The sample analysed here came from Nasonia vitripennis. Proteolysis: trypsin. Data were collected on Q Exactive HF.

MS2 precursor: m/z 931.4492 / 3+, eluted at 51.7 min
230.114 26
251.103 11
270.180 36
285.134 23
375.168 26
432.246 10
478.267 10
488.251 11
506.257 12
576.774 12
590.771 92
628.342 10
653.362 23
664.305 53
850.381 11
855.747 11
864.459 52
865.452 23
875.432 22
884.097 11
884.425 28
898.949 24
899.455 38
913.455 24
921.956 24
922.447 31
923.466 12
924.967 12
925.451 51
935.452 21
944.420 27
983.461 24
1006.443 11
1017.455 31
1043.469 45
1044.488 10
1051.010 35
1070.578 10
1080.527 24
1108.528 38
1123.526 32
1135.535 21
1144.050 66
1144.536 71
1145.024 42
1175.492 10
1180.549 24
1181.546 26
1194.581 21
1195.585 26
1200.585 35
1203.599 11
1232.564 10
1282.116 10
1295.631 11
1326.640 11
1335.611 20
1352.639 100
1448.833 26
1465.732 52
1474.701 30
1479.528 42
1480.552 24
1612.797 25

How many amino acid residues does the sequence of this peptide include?
Number of residues: 25.

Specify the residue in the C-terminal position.
Residue: lysine (K).

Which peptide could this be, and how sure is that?
AASYLADHDVHFIGTNTDERFPTSK
Conf.: 99%
Runners-up: n/a

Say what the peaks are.
230.114: b3, 251.103: int. SY, 285.134: int. HF, 375.168: b4-H2O, 432.246: y4, 478.267: a5, 488.251: b5-H2O, 506.257: b5, 590.771: b11++, 664.305: b12++, 864.459: y7, 875.432: y15++, 884.097: y23+++, 884.425: y23+++ isotope, 924.967: y16++, 925.451: precursor-H2O+++, 944.420: b9, 1043.469: b10, 1051.010: y18++, 1080.527: y9, 1108.528: y19++, 1135.535: y20-NH3++, 1144.050: y20++, 1180.549: b11, 1181.546: b11 isotope, 1194.581: y10, 1195.585: y10 isotope, 1200.585: y21++, 1282.116: y22++, 1295.631: y11, 1335.611: y12-NH3, 1352.639: y12, 1465.732: y13, 1612.797: y14